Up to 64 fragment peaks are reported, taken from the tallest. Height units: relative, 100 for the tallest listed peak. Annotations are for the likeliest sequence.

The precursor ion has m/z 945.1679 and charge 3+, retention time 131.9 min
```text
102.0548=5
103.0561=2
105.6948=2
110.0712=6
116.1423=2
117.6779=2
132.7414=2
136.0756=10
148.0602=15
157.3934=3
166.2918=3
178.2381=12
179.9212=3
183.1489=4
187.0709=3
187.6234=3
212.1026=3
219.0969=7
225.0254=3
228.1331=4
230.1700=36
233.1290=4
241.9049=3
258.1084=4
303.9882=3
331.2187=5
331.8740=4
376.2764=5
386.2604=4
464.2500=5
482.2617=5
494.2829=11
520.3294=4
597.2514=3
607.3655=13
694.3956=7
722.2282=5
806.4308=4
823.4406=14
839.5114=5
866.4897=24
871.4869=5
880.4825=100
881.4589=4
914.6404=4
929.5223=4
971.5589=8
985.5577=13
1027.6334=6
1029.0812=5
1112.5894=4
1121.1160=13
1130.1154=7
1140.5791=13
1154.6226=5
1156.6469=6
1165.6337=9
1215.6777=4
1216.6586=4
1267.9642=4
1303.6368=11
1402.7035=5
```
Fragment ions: 148.0602 y1 | 219.0969 y2 | 331.2187 b1 | 494.2829 b2 | 607.3655 b3 | 694.3956 b4 | 823.4406 b5 | 1140.5791 b8 | 1303.6368 b9 | 1402.7035 b10 | 880.4825 b11++ | 985.5577 b13++ | 1029.0812 b14++ | 1130.1154 b16++ | 1165.6337 b17++ | 258.1084 y3-H2O | 871.4869 b11-H2O++ | 1121.1160 b16-H2O++ | 1156.6469 b17-H2O++ | 187.0709 EG internal | 102.0548 imm. E | 136.0756 imm. Y | 230.1700 whole tag
Likeliest peptide: (+229.16)-TYLSEGPYYVK(+229.16)PISTTAVEGAE
Confidence: confident
Mods: a TMT 6/10/11-plex tag on the N-terminus and a TMT 6/10/11-plex tag on K11 | Calculated mass: 2832.4839 Da | Error: -0.7 ppm | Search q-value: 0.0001 | Protein match: 26S proteasome non-ATPase regulatory subunit 5 (PSMD5, A0ABI7X074) | Residues: 483-504 | Protein's organism: Felis catus

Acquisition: The sample derives from Felis catus. The study profiles metabolic reprogramming in the kidneys of domestic cats with spontaneous chronic kidney disease, comparing healthy controls, early-stage (IRIS 1/2) and late-stage (IRIS 3/4) CKD. Renal cortex and medulla proteomes were measured with TMT 6-plex multiplexing, with pooled reference channels in every set, alongside serum metabolomics and tissue RNA-seq. Recorded for this sample: material: kidney medulla. Digestion of the proteins employed trypsin. The peptides were measured on Orbitrap Fusion Lumos.